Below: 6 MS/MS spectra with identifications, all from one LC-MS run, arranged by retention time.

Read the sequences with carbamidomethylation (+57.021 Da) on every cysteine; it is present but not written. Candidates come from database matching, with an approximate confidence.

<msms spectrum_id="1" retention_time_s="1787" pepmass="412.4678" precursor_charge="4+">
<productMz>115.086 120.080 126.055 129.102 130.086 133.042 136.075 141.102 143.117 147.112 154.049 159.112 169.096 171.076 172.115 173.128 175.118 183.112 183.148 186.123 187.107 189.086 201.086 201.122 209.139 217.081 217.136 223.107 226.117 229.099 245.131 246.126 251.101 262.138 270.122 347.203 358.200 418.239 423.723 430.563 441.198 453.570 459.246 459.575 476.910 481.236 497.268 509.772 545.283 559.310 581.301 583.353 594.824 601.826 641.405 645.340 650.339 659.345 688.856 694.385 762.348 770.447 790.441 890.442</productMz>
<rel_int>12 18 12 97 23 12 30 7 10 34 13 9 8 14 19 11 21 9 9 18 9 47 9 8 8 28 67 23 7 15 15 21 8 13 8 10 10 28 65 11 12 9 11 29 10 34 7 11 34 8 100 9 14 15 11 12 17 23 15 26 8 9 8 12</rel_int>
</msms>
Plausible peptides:
1. ISEEAVKKEEELDK, confident, 99%
Peaks accounted for: 129.102 y1-H2O, 130.086 y1-NH3, 147.112 y1, 173.128 a2, 183.112 b2-H2O, 201.122 b2, 262.138 y2, 358.200 y3-NH3, 441.198 b4-H2O, 509.772 y8(2+), 559.310 y9(2+), 594.824 y10(2+), 650.339 y11-H2O(2+), 659.345 y11(2+), 762.348 y6, 890.442 y7

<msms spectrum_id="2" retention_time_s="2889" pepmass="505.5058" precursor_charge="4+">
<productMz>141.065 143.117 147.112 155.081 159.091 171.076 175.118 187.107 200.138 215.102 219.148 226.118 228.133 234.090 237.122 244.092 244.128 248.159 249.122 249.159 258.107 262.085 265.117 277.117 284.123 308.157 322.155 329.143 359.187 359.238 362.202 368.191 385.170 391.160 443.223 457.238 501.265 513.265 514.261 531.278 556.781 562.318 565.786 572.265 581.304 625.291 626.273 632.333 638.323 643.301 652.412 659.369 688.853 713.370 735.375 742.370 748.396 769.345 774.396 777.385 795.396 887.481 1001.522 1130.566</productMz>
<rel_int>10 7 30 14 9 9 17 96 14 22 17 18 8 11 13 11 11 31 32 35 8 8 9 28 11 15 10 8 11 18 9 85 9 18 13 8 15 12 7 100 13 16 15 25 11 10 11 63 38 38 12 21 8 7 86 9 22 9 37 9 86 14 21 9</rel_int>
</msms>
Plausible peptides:
1. ADKQEAVFENLDKPGETK, confident, 99%
Peaks accounted for: 147.112 y1, 248.159 y2, 284.123 int PGE, 322.155 b6(2+), 329.143 int QEA, 359.187 y3-H2O, 385.170 int PGET, 391.160 int FEN, 443.223 b4, 457.238 int KQEA, 501.265 y9(2+), 513.265 y5-H2O, 531.278 y5, 556.781 y10-H2O(2+), 565.786 y10(2+), 572.265 b5, 625.291 b6-H2O, 626.273 b6-NH3, 643.301 b6, 659.369 y6, 688.853 y12(2+), 742.370 b7, 774.396 y7, 887.481 y8, 1001.522 y9, 1130.566 y10

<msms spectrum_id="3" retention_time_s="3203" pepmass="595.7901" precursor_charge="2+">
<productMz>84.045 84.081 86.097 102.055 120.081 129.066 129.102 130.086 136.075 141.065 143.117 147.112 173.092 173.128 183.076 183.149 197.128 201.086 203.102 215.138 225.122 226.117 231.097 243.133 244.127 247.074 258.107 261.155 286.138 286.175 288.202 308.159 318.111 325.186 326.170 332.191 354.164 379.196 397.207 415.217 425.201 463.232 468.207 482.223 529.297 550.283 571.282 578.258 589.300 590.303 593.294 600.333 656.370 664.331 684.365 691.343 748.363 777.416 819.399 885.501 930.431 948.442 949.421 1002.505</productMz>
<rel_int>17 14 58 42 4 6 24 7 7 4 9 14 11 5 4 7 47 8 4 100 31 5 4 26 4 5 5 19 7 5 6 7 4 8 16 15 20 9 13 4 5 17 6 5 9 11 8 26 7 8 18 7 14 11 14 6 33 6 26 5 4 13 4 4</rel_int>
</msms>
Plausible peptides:
1. ELEAGIDMANK, confident, 99%
Peaks accounted for: 84.045 imm(E-H2O), 84.081 imm(K-NH3), 86.097 imm(L/I), 102.055 a1, 129.066 int AG, 129.102 y1-H2O, 130.086 y1-NH3, 147.112 y1, 173.092 int EA-CO, 183.076 int EA-H2O, 201.086 int EA, 215.138 a2, 225.122 b2-H2O, 243.133 b2, 244.127 y2-NH3, 247.074 int DM, 258.107 int EAG, 261.155 y2, 286.138 int GID, 318.111 int DMA, 332.191 y3, 354.164 b3-H2O, 425.201 b4-H2O, 463.232 y4, 482.223 b5-H2O, 578.258 y5, 691.343 y6, 748.363 y7, 819.399 y8, 948.442 y9

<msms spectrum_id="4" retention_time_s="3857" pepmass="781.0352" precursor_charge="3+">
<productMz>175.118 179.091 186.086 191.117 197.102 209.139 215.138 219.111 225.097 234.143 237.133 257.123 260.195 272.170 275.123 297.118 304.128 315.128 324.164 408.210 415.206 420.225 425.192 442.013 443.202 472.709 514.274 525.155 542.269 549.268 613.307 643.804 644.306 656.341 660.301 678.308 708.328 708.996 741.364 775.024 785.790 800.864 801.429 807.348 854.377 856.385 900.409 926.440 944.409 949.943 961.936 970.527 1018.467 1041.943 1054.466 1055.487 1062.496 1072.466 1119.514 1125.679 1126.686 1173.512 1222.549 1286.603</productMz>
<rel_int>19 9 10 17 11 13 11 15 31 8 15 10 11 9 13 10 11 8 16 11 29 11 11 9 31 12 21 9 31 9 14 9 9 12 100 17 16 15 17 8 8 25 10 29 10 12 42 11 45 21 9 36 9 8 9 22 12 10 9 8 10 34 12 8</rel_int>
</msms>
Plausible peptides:
1. FASHVAQGQELTQHEEECLK, confident, 99%
Peaks accounted for: 186.086 int QG, 191.117 a2, 197.102 int SH-CO, 209.139 int HV-CO, 215.138 int LT, 219.111 b2, 225.097 int SH, 237.133 int HV, 257.123 int AQG, 260.195 y2, 297.118 int GQE-H2O, 315.128 int GQE, 324.164 int SHV, 415.206 a4, 420.225 y3, 425.192 b4-H2O, 443.202 b4, 472.709 y7(2+), 514.274 a5, 542.269 b5, 549.268 y4, 613.307 b6, 643.804 y10(2+), 644.306 y10(2+) 13C, 660.301 y5-H2O, 678.308 y5, 708.328 y11(2+), 741.364 b7, 775.024 prec-H2O(3+), 800.864 y13(2+), 807.348 y6, 856.385 y14-NH3(2+), 900.409 y15(2+), 926.440 b9, 944.409 y7, 949.943 y16(2+), 1018.467 y17(2+), 1054.466 y8-H2O, 1055.487 b10, 1072.466 y8, 1173.512 y9, 1286.603 y10

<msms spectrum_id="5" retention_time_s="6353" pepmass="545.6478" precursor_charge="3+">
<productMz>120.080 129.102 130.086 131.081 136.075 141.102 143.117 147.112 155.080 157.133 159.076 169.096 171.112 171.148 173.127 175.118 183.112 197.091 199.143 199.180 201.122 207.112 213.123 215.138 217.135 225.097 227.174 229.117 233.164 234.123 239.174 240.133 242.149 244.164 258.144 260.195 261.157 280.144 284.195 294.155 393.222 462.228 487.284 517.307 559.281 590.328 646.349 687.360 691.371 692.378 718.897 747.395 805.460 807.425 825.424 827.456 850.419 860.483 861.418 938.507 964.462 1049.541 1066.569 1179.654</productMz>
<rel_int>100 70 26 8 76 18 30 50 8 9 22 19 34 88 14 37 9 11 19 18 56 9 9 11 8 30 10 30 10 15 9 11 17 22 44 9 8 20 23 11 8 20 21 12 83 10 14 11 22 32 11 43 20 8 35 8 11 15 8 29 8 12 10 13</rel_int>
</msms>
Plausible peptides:
1. VVSAVLQLGNMTFKK, fairly confident, 90%
Peaks accounted for: 120.080 imm(F), 129.102 y1-H2O, 130.086 y1-NH3, 147.112 y1, 171.148 a2, 199.143 b2, 240.133 int VSA-H2O, 258.144 int VSA, 284.195 int AVL, 590.328 y10(2+), 718.897 y13(2+), 825.424 y7, 938.507 y8, 1049.541 y9-NH3, 1066.569 y9, 1179.654 y10

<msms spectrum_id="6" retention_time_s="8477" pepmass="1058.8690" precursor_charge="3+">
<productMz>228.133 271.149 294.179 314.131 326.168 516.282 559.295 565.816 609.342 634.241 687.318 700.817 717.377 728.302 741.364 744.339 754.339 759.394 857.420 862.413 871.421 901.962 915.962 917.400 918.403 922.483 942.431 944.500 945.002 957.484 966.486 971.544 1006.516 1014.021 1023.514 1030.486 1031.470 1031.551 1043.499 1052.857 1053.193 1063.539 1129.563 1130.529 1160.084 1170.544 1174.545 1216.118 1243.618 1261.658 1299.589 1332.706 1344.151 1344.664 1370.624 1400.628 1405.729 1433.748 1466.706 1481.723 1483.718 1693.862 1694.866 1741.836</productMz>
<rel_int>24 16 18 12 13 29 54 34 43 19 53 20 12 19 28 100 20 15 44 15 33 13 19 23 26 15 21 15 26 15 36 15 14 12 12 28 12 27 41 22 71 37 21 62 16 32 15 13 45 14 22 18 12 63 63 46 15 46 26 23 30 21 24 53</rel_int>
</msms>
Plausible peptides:
1. NRPQLPPVEVMATPYHTLSWLGPPCASR, confident, 99%
Peaks accounted for: 271.149 b2, 294.179 int PPV, 326.168 int PVE, 516.282 b9(2+), 565.816 b10(2+), 609.342 b5, 687.318 y6, 717.377 b13(2+), 741.364 y13(2+), 744.339 y7, 857.420 y8, 862.413 y15-H2O(2+), 871.421 y15(2+), 915.962 b16(2+), 957.484 b17-H2O(2+), 966.486 b17(2+), 1014.021 b18-H2O(2+), 1031.551 b9, 1043.499 y9, 1052.857 prec-H2O(3+), 1053.193 prec-NH3(3+), 1130.529 y10, 1216.118 b21(2+), 1243.618 y11, 1261.658 b11, 1332.706 b12, 1344.664 y12, 1433.748 b13, 1481.723 y13, 1693.862 b15, 1694.866 b15 13C, 1741.836 y15

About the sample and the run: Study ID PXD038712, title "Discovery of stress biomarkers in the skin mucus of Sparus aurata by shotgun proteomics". Sample species: Sparus aurata. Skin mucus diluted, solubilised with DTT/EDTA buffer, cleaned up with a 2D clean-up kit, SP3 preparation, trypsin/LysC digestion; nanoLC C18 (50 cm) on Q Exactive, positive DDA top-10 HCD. Experimental condition: material: skin mucus; treatment: hypoxia. Proteins were digested with trypsin. Instrument used: Q Exactive.